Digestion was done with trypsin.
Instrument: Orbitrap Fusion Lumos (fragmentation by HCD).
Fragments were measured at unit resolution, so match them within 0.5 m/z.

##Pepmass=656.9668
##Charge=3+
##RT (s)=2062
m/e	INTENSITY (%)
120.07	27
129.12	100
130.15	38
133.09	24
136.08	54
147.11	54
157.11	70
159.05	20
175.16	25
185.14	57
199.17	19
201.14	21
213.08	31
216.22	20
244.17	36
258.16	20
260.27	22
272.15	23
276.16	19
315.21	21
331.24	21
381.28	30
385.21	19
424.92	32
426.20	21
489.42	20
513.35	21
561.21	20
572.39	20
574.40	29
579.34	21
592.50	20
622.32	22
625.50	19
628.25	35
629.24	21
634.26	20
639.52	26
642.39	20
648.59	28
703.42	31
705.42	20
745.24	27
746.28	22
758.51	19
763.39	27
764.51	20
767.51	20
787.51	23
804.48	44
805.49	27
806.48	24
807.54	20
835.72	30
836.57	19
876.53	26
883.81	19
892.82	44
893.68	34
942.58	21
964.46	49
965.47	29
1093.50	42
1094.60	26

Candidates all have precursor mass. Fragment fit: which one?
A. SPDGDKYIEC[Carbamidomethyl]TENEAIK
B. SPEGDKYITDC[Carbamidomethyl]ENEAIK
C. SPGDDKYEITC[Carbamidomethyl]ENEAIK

A.

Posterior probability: 99%
Identified fragments: [(129.12, "y1-H2O"), (136.08, "Y immonium"), (147.11, "y1"), (157.11, "a2"), (185.14, "b2"), (260.27, "y2"), (272.15, "a3"), (331.24, "y3"), (574.40, "y5"), (628.25, "y16+++"), (703.42, "y6"), (763.39, "b7"), (804.48, "y7"), (805.49, "y7 isotope"), (835.72, "y14++"), (876.53, "b8"), (892.82, "y15++"), (964.46, "y8"), (965.47, "y8 isotope"), (1093.50, "y9"), (1094.60, "y9 isotope")]